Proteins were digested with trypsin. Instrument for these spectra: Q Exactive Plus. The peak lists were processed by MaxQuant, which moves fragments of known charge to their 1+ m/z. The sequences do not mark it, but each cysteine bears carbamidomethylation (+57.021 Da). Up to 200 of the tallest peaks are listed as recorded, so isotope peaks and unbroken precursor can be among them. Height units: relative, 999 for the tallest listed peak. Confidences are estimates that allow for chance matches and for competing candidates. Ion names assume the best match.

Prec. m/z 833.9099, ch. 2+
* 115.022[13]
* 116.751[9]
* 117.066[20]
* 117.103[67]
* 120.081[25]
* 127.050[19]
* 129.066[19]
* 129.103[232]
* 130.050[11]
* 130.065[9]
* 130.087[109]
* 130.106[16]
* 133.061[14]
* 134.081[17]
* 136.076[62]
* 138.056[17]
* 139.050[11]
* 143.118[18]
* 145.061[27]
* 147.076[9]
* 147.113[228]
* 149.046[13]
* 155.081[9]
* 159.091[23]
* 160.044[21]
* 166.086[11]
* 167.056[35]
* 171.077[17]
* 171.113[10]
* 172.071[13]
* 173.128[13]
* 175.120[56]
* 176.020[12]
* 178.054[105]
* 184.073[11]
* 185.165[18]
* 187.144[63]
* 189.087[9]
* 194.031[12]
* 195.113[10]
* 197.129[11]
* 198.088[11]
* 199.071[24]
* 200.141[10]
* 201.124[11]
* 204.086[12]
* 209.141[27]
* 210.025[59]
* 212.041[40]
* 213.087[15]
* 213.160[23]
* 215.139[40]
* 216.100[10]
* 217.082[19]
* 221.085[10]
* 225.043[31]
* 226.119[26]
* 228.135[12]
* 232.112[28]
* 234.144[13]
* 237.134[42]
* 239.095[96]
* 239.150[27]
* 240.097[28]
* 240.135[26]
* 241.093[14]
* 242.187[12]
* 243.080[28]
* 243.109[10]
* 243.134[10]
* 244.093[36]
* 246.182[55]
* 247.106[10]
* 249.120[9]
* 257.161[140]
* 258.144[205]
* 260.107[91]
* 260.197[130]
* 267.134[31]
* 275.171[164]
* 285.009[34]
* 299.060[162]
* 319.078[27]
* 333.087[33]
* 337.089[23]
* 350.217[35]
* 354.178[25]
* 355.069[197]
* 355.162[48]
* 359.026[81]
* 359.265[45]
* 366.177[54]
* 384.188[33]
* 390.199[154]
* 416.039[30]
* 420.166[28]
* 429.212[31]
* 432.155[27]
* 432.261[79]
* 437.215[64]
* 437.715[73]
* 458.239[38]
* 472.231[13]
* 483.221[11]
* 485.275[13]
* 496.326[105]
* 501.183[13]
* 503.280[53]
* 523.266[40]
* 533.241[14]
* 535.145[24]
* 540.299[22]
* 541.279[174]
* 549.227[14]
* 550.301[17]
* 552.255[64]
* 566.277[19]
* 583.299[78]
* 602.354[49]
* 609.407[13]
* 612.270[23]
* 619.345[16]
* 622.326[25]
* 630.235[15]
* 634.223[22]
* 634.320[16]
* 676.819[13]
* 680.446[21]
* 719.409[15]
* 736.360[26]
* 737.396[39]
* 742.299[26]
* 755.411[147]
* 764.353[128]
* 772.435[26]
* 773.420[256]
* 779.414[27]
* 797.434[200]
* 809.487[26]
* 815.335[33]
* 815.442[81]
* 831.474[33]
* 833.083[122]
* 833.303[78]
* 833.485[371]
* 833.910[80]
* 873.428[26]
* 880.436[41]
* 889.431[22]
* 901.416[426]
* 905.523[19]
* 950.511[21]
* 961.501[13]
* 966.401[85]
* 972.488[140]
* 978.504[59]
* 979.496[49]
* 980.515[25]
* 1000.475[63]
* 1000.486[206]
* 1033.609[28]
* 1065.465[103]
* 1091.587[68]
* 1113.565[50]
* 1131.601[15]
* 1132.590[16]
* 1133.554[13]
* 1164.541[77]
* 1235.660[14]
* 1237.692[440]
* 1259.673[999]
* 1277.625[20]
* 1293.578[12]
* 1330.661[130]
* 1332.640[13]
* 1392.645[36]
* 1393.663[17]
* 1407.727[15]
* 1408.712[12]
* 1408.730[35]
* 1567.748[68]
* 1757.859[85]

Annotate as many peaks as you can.
120.08 → immonium F
129.10 → y1-H2O
130.09 → y1-NH3
147.11 → y1
232.11 → a2
257.16 → y2-H2O
258.14 → y2-NH3
260.11 → b2
275.17 → y2
390.20 → y3
432.16 → b4
485.28 → y4-H2O
501.18 → b5-H2O
503.28 → y4
533.24 → b10(2+)
602.35 → y5
634.22 → b6
831.47 → y7-NH3
833.91 → prec(2+)
905.52 → y8
966.40 → b9
1033.61 → y9
1065.47 → b10
1131.60 → y10-NH3
1164.54 → b11
1235.66 → y11
1277.63 → b12
1392.65 → b13
1407.73 → y13
1567.75 → y14

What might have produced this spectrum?
VCGDSDKGFVVIN[Deamidated]QK - 0.99